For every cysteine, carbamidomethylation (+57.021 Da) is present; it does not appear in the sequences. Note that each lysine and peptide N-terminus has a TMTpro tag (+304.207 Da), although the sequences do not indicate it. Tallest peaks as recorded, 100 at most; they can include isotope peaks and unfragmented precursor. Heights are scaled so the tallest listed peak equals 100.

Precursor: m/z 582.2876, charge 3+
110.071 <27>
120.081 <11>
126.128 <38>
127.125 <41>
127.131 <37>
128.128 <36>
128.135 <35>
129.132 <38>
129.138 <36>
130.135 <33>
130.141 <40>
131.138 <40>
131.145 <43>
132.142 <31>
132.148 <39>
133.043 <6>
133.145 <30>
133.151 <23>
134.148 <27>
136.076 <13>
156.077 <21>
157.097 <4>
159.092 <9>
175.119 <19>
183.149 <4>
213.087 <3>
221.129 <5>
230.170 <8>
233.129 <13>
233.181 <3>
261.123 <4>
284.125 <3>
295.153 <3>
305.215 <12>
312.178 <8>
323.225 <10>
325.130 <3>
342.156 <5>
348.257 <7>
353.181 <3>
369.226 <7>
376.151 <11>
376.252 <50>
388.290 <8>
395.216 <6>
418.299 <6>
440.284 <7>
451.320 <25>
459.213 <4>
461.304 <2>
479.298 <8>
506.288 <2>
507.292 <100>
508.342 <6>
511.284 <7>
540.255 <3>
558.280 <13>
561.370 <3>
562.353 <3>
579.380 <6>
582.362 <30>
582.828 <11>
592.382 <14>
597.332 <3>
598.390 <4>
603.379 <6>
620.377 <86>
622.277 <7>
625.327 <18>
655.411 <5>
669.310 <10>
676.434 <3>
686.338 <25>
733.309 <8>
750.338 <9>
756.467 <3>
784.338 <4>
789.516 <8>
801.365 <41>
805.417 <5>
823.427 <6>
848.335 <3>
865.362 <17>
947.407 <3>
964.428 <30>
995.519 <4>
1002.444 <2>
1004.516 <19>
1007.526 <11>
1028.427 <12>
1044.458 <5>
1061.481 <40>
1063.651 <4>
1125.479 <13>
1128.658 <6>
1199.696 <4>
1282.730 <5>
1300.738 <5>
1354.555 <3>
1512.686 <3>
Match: AMLPYDQYM[Oxidation]HR
Probability: 99%
Modifications: oxidation on M9
Explained intensity: 76%
Bonds covered: 10 of 10
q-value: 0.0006
Organism: Rattus norvegicus
Order not fixed by the main ion series: none
Peak labels: imm. H at 110.071, reporter at 126.128, reporter at 127.125, reporter at 127.131, reporter at 128.128, reporter at 128.135, reporter at 129.132, reporter at 129.138, reporter at 130.135, reporter at 130.141, reporter at 131.138, reporter at 131.145, reporter at 132.142, reporter at 132.148, reporter at 133.145, reporter at 133.151, reporter at 134.148, imm. Y at 136.076, y1 at 175.119, internal-PY-CO at 233.129, internal-PY at 261.123, y2-NH3 at 295.153, whole tag at 305.215, y2 at 312.178, a1 at 348.257, internal-PYD at 376.151, b1 at 376.252, y3-CH4SO at 395.216, y3 at 459.213, a2 at 479.298, b2 at 507.292, y4-CH4SO at 558.280, a3 at 592.382, b3 at 620.377, y4 at 622.277, y5-CH4SO at 686.338, y5-NH3 at 733.309, y5 at 750.338, y6-CH4SO at 801.365, y6-NH3 at 848.335, y6 at 865.362, y7-CH4SO at 964.428, b6 at 995.519, y7 at 1028.427, y8-CH4SO at 1061.481, y8 at 1125.479

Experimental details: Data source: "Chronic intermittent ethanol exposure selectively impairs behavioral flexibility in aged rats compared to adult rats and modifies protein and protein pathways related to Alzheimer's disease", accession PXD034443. The sample was sourced from Rattus norvegicus. Experimental condition: material: hippocampus; time: young adult (8 weeks old at start); tmt mix: ethanol gavage and water gavage rats; fraction: 4. enzyme=trypsin. The instrument in this experiment was Q Exactive HF.